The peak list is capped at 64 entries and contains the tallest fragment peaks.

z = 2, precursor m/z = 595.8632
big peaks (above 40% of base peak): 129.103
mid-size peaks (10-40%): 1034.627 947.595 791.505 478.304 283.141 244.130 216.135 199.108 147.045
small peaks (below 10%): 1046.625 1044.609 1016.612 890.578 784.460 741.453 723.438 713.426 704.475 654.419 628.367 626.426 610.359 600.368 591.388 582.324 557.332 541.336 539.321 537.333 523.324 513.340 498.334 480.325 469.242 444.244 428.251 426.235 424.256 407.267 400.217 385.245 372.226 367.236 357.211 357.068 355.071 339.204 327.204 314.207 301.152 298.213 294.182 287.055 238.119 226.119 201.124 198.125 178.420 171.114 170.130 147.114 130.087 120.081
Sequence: (cam)-VSGVSLLALFK
Reliability: 0.75
Peak assignments:
* 120.081 = immonium F
* 129.103 = a1
* 130.087 = y1-NH3
* 147.114 = y1
* 201.124 = internal-SL
* 216.135 = a2
* 226.119 = b2-H2O
* 244.130 = b2
* 283.141 = b3-H2O
* 294.182 = y2
* 298.213 = internal-LLA
* 301.152 = b3
* 314.207 = internal-SLL
* 372.226 = a4
* 385.245 = internal-SLLA
* 400.217 = b4
* 407.267 = y3
* 469.242 = b5-H2O
* 478.304 = y4
* 582.324 = b6-H2O
* 591.388 = y5
* 704.475 = y6
* 713.426 = b7
* 784.460 = b8
* 791.505 = y7
* 890.578 = y8
* 947.595 = y9
* 1016.612 = y10-H2O
* 1034.627 = y10
* 1044.609 = b10

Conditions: Sample organism: Arabidopsis thaliana. The study profiles proteins interacting with the receptor kinase FERONIA in Arabidopsis using pupylation-based proximity tagging (PUP-IT) with FLAG-PupE enrichment. Protoplasts transiently expressing FER-PafA (or PafA alone) and seedlings or flowers of an estradiol-inducible PUP-IT FER transgenic line (estradiol versus DMSO) were analysed in triplicate. The sample: strain: Col-0; extract: anti-FLAG immunoprecipitation of pupylated proteins. Protease for the digest: trypsin. Recorded with HCD fragmentation (instrument: Orbitrap Fusion Lumos).